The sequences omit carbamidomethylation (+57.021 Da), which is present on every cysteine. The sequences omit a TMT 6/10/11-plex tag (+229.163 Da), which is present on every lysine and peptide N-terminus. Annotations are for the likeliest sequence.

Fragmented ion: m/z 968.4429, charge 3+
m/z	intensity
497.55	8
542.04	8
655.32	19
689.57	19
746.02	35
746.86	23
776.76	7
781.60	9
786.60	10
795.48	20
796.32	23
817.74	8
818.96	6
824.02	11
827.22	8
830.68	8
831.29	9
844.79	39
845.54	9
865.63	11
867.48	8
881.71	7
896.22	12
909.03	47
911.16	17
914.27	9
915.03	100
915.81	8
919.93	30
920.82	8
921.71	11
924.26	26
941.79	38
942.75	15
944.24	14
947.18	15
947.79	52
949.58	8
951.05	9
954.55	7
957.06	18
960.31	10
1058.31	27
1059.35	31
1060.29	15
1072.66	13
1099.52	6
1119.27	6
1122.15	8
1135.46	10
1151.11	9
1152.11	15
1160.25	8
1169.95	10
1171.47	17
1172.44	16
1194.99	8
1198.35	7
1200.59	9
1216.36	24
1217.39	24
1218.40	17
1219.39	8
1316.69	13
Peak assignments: none made
Ranking: no reliable match
Precursor neutral mass: 2902.307 Da

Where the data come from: The material is from Homo sapiens. Recorded for this sample: material: liver biopsy; clinical group: chronic hepatitis C virus infection; treatment: before and after direct-acting antiviral therapy mixed in TMT plex. Instrument used: Orbitrap Fusion. Fragments were measured at unit resolution, so match them within 0.5 m/z.